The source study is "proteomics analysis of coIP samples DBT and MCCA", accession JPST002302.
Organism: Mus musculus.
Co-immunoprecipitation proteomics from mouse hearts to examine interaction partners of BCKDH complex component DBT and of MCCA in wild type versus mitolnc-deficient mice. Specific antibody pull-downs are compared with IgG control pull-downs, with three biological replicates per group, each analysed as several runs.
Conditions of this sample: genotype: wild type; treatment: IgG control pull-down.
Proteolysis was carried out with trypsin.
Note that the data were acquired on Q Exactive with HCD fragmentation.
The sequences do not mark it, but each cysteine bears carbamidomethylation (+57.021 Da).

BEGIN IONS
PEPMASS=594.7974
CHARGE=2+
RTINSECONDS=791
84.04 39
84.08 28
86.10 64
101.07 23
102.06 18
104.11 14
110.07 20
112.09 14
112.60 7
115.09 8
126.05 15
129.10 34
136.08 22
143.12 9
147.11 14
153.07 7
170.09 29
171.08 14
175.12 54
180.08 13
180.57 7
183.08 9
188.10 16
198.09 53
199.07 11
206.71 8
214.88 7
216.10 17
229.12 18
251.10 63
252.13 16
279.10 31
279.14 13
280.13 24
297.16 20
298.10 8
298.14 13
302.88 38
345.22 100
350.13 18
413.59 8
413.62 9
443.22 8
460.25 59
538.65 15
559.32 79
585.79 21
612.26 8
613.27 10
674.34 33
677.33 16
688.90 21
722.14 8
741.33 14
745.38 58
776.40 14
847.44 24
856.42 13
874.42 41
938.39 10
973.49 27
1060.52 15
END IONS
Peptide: QSVEGDIN[Deamidated]GLR
Certainty: 99%
Chemical formula: C48H81N15O20
Monoisotopic mass: 1187.5782 Da
Precursor neutral mass: 1187.580 Da
Order not shown by the fragments: G5-I7, G9-L10
Peak identities: y(1) (175.12); y(3) (345.22); y(4) (460.25); y(7) (745.38); y(8) (874.42); y(9) (973.49); y(10) (1060.52); b(2) (216.10); y(4)-NH3 (443.22); y(8)-H2O (856.42); b(2)-H2O (198.09); b(2)-NH3 (199.07); b(3)-H2O (297.16); b(3)-NH3 (298.14); a(1) (101.07); a(2) (188.10); prec-H2O 2+ (585.79); int VE (229.12); E-H2O immonium (84.04); L/I immonium (86.10); E immonium (102.06); R-NH3 immonium (112.09)